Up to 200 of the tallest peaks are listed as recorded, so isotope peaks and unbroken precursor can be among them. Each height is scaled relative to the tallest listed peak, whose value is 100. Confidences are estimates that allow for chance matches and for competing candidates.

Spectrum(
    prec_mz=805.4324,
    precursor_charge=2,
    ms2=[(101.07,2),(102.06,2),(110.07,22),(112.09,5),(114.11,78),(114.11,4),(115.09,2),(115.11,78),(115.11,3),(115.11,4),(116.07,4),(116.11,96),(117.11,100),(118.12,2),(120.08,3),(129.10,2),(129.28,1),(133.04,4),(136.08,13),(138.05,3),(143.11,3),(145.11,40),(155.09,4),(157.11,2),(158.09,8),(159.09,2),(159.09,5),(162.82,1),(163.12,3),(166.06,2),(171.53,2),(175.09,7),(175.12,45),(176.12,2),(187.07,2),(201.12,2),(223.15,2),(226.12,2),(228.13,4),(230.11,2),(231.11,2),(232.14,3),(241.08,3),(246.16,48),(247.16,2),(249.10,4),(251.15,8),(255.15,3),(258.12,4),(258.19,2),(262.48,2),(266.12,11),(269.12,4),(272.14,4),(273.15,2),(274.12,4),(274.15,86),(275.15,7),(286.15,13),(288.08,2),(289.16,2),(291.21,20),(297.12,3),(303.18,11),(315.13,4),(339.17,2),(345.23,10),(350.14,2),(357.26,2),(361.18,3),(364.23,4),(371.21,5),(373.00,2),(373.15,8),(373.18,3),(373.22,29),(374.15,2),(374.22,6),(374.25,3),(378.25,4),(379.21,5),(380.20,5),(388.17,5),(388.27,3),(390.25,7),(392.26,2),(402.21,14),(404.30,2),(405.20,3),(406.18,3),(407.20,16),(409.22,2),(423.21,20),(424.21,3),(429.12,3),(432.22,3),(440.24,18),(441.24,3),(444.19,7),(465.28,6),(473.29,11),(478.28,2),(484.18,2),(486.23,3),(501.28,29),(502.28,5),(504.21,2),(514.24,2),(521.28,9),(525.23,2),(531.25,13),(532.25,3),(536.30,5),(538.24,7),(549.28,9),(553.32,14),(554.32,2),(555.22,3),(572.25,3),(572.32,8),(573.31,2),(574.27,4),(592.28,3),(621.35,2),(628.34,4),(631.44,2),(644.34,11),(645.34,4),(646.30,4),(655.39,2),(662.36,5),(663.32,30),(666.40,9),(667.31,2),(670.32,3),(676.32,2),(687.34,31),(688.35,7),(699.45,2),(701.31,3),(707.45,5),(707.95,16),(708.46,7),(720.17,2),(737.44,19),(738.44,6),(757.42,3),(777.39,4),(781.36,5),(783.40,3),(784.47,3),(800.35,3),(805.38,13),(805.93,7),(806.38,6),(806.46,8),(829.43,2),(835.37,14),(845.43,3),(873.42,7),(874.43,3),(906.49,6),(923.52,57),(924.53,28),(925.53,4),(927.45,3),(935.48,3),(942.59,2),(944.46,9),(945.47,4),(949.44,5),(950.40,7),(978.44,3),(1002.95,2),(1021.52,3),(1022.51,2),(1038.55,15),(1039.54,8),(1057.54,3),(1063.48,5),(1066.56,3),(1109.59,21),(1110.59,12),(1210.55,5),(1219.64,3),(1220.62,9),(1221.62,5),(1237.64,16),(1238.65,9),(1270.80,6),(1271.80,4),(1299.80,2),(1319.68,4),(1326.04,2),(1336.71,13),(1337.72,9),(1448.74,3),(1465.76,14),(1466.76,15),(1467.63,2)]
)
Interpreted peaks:
- imm(Q), 101.07
- imm(E), 102.06
- imm(H), 110.07
- imm(R-NH3), 112.09
- reporter, 114.11
- reporter, 114.11
- reporter, 115.11
- reporter, 115.11
- reporter, 115.11
- reporter, 116.11
- reporter, 117.11
- reporter isotope, 118.12
- cleaved tag, 145.11
- y1-H2O+, 157.11
- y1-NH3+, 158.09
- imm(W), 159.09
- y1+, 175.12
- y1+ isotope, 176.12
- internal AD, 187.07
- internal IH-CO, 223.15
- internal VQ, 228.13
- a1+, 246.16
- a1+ isotope, 247.16
- internal IH, 251.15
- internal WA, 258.12
- internal HQ, 266.12
- b1+, 274.15
- b1+ isotope, 275.15
- y2-NH3+, 286.15
- y2+, 303.18
- internal QAD, 315.13
- a2+, 345.23
- internal IIH, 364.23
- internal WAI, 371.21
- internal ADW, 373.15
- b2+, 373.22
- internal ADW isotope, 374.15
- internal IHQ, 379.21
- y3-NH3+, 423.21
- y3-NH3+ isotope, 424.21
- y3+, 440.24
- y3+ isotope, 441.24
- internal ADWA, 444.19
- a3+, 473.29
- internal DWAI, 486.23
- b3+, 501.28
- b3+ isotope, 502.28
- y4-NH3+, 536.30
- y4+, 553.32
- y4+ isotope, 554.32
- b4+, 572.32
- b4+ isotope, 573.31
- y5+, 666.40
- b5+, 687.34
- b5+ isotope, 688.35
- y6+, 737.44
- y6+ isotope, 738.44
- a6+, 845.43
- b6+, 873.42
- b6+ isotope, 874.43
- y7-NH3+, 906.49
- y7+, 923.52
- y7+ isotope, 924.53
- y7+ 2nd isotope, 925.53
- b7+, 944.46
- b7+ isotope, 945.47
- y8-NH3+, 1021.52
- y8+, 1038.55
- y8+ isotope, 1039.54
- b8+, 1057.54
- y9+, 1109.59
- y9+ isotope, 1110.59
- y10-H2O+, 1219.64
- y10-NH3+, 1220.62
- y10-NH3+ isotope, 1221.62
- y10+, 1237.64
- y10+ isotope, 1238.65
- y11-NH3+, 1319.68
- y11+, 1336.71
- y11+ isotope, 1337.72
Match: [iTRAQ4plex]-EVQADWAIIHQR
Est. probability: 99%
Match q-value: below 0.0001; Precursor neutral mass: 1608.850 Da

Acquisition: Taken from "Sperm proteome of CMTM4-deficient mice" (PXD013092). The sample was prepared from Mus musculus. Sample details: material: sperm; itraq mix: Cmtm4 knockout and wild type. Digestion was done with trypsin. Instrument = Q Exactive.